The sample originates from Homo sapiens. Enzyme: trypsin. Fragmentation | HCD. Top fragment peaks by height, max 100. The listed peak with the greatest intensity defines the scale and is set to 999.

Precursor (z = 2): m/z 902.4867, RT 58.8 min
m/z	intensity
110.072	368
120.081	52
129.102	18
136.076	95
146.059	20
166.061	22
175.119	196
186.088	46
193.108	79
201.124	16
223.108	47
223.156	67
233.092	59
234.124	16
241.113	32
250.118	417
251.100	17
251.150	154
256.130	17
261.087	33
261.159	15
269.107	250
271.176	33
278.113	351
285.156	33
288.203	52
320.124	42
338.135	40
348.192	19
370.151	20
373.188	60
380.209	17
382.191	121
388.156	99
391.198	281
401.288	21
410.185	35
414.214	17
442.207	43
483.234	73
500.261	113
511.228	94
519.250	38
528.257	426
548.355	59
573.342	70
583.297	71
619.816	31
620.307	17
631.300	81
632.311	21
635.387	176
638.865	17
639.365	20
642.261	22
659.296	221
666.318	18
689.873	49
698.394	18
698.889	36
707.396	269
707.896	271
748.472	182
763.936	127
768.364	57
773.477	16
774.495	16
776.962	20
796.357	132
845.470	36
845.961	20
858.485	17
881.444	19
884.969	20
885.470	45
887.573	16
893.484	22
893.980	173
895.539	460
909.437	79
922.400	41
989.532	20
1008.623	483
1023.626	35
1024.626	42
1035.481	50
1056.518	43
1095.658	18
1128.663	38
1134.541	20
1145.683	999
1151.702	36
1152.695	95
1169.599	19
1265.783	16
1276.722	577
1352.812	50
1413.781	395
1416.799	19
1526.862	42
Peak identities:
y1	175.12
y2	288.20
y3	401.29
y4	548.36
y5	635.39
y6	748.47
y7	895.54
y8	1008.62
y9	1145.68
y9++	573.34
y10	1276.72
y10++	638.87
y11	1413.78
y11++	707.40
y12	1526.86
y12++	763.94
y13++	845.47
b2	278.11
b3	391.20
b4	528.26
b5	659.30
b6	796.36
b7	909.44
b9	1169.60
y2-NH3	271.18
y9-NH3	1128.66
y11-H2O++	698.39
b2-NH3	261.09
b3-H2O	373.19
b4-NH3	511.23
b10-H2O++	619.82
b10-NH3++	620.31
a2	250.12
a4	500.26
a5	631.30
a6	768.36
a7	881.44
precursor-H2O++	893.48
precursor-NH3++	893.98
internal IS	201.12
internal IH-CO	223.16
internal HM-CO	241.11
internal IH	251.15
internal LF	261.16
internal HM	269.11
internal FIS	348.19
internal IHM	382.19
internal YIH	414.21
internal IHMH	519.25
immonium H	110.07
immonium F	120.08
immonium Y	136.08
y10++ 13C	639.37
y11++ 13C	707.90
Peptide: NYIHMHLFISFILR
ID confidence: high
Modifications: none
Elemental formula: C87H130N22O18S
Precursor mass error: -3.6 ppm
Matched intensity: 84%
Cleavages seen: 13 of 13
Protein: Vasoactive intestinal polypeptide receptor 1 (VIPR1, P32241)
Neutral mass: 1802.959 Da